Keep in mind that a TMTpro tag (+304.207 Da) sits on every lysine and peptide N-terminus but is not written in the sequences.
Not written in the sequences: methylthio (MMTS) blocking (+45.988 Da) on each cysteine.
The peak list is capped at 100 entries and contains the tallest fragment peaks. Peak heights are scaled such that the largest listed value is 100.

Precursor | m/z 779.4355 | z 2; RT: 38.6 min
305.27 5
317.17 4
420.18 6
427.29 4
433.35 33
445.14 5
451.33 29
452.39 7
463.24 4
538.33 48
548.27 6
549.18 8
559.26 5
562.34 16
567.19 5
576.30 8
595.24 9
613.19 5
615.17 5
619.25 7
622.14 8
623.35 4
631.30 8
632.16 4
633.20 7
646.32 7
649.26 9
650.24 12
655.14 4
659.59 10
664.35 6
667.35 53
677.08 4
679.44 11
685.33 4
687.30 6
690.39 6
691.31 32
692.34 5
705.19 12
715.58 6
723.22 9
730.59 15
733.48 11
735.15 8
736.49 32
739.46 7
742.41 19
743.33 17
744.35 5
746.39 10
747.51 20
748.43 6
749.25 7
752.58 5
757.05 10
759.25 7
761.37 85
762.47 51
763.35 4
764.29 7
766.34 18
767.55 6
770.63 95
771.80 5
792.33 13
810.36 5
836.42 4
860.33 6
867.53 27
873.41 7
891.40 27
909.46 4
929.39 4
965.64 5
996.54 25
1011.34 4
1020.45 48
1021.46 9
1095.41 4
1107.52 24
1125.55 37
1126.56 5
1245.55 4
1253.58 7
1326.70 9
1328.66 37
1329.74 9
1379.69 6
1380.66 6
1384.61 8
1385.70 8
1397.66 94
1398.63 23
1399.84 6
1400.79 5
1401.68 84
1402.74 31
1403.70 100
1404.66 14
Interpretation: QEETVESK (prob. 0.99)
Share of listed intensity explained: 36%
Taxon: Homo sapiens
Order not shown by the fragments: none
Assignments: 433.35 = b1 or y1-H2O, 451.33 = y1, 452.39 = y1 isotope, 538.33 = y2, 562.34 = b2, 649.26 = y3-H2O, 650.24 = y3-NH3, 667.35 = y3, 691.31 = b3, 692.34 = b3 isotope, 766.34 = y4, 770.63 = prec-H2O 2+, 792.33 = b4, 867.53 = y5, 873.41 = b5-H2O, 891.40 = b5, 996.54 = y6, 1020.45 = b6, 1021.46 = b6 isotope, 1107.52 = b7, 1125.55 = y7, 1126.56 = y7 isotope

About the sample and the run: Sample: Homo sapiens. Streptavidin pull-down of biotinylated proteins, on-bead LysC/trypsin digestion, TMTpro 16-plex labelling, high-pH reversed-phase fractionation into 5 fractions; nanoLC C18 on Orbitrap Fusion Lumos, SPS-MS3 reporter quantitation. Sample details: strain: neuroblastoma cell line expressing inducible ALK-BirA*; material: cells; extract: streptavidin pull-down of biotinylated proteins. Proteins were subjected to digestion with trypsin. How were the spectra acquired? On Orbitrap Fusion Lumos, using CID. MS2 resolution: low (0.5 m/z tolerance).